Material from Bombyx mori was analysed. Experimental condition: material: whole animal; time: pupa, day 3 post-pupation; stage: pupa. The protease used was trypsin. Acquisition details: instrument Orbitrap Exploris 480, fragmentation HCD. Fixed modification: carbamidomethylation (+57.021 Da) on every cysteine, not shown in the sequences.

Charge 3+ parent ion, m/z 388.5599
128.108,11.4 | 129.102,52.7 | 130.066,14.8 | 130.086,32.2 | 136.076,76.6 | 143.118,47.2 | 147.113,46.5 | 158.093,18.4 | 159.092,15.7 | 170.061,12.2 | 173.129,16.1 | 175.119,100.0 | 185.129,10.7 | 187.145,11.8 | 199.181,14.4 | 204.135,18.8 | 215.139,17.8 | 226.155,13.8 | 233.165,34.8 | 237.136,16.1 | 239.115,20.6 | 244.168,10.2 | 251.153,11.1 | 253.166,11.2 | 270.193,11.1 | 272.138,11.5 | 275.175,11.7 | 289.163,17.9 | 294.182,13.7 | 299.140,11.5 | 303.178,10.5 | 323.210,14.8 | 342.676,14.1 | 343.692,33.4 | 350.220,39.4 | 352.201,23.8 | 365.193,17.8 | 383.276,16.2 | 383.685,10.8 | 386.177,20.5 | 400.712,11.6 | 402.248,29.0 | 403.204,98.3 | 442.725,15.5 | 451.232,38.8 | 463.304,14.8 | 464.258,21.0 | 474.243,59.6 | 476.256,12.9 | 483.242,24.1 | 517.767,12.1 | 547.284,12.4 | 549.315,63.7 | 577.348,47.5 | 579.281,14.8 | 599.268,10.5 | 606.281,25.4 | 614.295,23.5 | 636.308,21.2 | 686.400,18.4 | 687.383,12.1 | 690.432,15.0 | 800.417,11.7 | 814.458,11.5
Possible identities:
1) LVHLNLANNR | 99%
Elemental formula: C50H86N18O14 | Theoretical neutral mass: 1162.6571 Da | Precursor error: +0.7 ppm | Intensity explained: 32% | Bonds covered: 8 of 9 | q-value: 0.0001 | Order not fixed by the main ion series: L1-V2
Peak assignments: 158.093 is y1-NH3; 175.119 is y1; 272.138 is y2-NH3; 289.163 is y2; 342.676 is y6-NH3^2+; 350.220 is b3; 365.193 is internal-HLN; 386.177 is y3-NH3; 403.204 is y3; 463.304 is b4; 474.243 is y4; 476.256 is y8^2+; 577.348 is b5; 690.432 is b6; 814.458 is y7